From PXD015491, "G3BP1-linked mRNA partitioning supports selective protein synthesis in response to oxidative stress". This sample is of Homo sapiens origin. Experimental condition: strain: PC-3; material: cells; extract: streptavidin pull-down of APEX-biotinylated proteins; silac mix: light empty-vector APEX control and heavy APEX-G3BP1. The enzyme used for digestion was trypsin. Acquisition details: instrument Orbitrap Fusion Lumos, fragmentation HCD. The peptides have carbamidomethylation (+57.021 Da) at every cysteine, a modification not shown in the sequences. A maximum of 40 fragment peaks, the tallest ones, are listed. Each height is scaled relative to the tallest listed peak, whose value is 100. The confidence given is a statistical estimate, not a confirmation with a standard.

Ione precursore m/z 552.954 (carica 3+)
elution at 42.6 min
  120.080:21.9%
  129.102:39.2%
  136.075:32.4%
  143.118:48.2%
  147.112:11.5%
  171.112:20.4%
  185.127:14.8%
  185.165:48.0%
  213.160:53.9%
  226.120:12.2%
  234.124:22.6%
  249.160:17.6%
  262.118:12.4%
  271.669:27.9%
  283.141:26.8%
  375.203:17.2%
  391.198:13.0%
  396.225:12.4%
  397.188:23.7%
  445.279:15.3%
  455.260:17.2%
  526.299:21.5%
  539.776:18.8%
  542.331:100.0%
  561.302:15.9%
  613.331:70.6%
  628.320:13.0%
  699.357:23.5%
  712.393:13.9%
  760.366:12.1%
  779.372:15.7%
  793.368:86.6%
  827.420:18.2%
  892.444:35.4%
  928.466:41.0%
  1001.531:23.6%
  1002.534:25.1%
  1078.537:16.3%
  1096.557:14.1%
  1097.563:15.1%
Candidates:
  AVIYNPATQADWTAK(+8.01)	90%
Modifications: a heavy SILAC label on K15 | Bonds covered: 6 of 14 | Source protein: Myosin-10 (MYH10, P35580) | Location: 19-33 | Taxon: Homo sapiens | Observed mass: 1655.840 Da | Order taken from the database: A1-V2, I3-N5, P6-A7, D11-K15
Peak identities: 628.32: y5, 699.36: y6, 827.42: y7, 928.47: y8, 1096.56: y10, 171.11: b2, 561.30: b5, 1078.54: y10-H2O, 539.78: y10-H2O²⁺, 143.12: a2, 283.14: NPA internal, 391.20: IYN internal, 136.08: imm(Y), 1097.56: y10 iso1